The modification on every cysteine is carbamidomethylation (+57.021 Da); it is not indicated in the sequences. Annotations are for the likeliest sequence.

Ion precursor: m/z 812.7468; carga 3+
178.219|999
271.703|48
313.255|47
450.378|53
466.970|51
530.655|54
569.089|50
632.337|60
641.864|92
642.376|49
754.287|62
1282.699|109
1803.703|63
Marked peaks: 1282.699 -> y11; 641.864 -> y11^2+; 632.337 -> y5
Matches:
1. TGAPQYGSYGTAPVNLNIK(+114.04)TGGR	60%
2. something else	40%
Observed mass: 2435.219 Da

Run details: Organism: Homo sapiens. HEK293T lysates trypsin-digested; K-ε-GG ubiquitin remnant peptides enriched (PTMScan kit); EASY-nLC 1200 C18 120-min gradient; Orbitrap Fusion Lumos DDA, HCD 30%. Conditions of this sample: strain: HEK293T; material: cells; extract: K-ε-GG ubiquitin remnant peptide enrichment. Proteolytic enzyme: trypsin. Which instrument and fragmentation? Orbitrap Fusion Lumos and HCD.